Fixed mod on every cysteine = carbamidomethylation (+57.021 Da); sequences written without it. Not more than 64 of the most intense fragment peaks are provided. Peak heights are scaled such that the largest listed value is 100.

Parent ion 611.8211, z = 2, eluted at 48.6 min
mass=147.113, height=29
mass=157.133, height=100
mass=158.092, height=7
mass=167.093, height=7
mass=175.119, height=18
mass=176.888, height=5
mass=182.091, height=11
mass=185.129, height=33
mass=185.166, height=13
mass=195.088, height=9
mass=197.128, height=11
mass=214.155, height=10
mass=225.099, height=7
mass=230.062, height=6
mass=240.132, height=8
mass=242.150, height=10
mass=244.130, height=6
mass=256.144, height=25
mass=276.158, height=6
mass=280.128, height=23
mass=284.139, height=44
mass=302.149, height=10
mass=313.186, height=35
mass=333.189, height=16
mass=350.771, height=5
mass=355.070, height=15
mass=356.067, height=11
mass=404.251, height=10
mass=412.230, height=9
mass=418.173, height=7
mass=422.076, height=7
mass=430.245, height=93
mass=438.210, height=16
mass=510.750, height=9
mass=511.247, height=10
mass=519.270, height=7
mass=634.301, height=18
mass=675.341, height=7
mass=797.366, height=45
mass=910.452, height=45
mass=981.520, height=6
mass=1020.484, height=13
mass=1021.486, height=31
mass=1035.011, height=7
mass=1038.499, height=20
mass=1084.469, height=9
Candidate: AIQLYDDKEK
Conf.: 99%
Modified residues: none; Molecular formula: C54H87N13O19; Monoisotopic mass: 1221.6241 Da; Cleavages seen: 8 of 9; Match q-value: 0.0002; From protein: ubiquitinyl hydrolase 1 (Otulin, B0BMY6); Residues: 241-250; Precursor neutral mass: 1221.628 Da
Matched peaks: 147.113 [y(1)], 157.133 [a(2)], 185.129 [b(2)], 214.155 [int(IQ-CO)], 242.150 [int(IQ)], 244.130 [int(DK)], 276.158 [y(2)], 313.186 [b(3)], 404.251 [y(3)], 510.750 [y(8)-H2O^2], 511.247 [y(8)-NH3^2], 519.270 [y(4)], 634.301 [y(5)], 797.366 [y(6)], 910.452 [y(7)], 1020.484 [y(8)-H2O], 1021.486 [y(8)-NH3], 1038.499 [y(8)]

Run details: organism=Rattus norvegicus. The study asks how long-term dietary disulfiram changes the liver proteome in relation to its anti-obesity effects. Male Sprague-Dawley rats were fed standard diet alone or supplemented with a low or high dose of disulfiram for 12 weeks (8 per group). Livers were analysed by label-free proteomics. Conditions of this sample: strain: Sprague-Dawley; material: liver; treatment: none (standard diet alone); dose: 0 mg/kg body weight; medium: standard diet; time: 12 weeks. Proteins were proteolysed with trypsin. Which instrument and fragmentation? Q Exactive and HCD.